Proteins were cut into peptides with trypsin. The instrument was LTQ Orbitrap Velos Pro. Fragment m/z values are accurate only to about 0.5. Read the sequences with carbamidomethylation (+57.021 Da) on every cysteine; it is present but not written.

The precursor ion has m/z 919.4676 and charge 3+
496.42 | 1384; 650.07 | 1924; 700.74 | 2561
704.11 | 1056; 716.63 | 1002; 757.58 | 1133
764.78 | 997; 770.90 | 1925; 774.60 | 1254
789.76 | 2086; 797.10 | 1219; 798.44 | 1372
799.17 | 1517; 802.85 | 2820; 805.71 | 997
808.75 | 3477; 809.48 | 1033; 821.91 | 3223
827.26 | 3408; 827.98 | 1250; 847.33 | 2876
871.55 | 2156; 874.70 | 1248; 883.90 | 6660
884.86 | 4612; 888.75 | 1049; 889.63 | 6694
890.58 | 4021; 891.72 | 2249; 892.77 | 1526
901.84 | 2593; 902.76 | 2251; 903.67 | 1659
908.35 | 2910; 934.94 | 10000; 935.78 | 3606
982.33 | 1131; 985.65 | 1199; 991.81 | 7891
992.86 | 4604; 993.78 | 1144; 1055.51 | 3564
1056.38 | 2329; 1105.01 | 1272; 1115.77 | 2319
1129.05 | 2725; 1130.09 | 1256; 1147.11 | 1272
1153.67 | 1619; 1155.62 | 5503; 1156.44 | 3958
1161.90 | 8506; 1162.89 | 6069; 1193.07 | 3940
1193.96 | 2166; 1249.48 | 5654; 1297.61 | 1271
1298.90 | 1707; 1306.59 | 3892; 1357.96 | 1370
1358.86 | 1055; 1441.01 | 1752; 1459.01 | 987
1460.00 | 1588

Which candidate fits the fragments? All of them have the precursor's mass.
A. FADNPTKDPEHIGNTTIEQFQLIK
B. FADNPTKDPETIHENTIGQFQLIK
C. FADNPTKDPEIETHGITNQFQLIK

(C)

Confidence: 99%
Annotation: y8++ 496.42; y11++ 650.07; y12++ 700.74; b19+++ 704.11; b7-NH3+ 757.58; y20+++ 770.90; b7+ 774.60; b14-H2O++ or b21-H2O+++ 789.76; b14++ 798.44; y21+++ 808.75; y14++ 821.91; b15++ 827.26; b8-H2O+ 871.55; b16-H2O++ 874.70; b16++ 883.90; b8+ 889.63; y16++ 934.94; b18-H2O++ 982.33; y8+ 991.81; y8+ isotope 992.86; y9+ 1105.01; b10+ 1115.77; y10+ 1161.90; y10+ isotope 1162.89; b22++ 1249.48; y11+ 1298.90; b12+ 1357.96; b12+ isotope 1358.86; b13+ 1459.01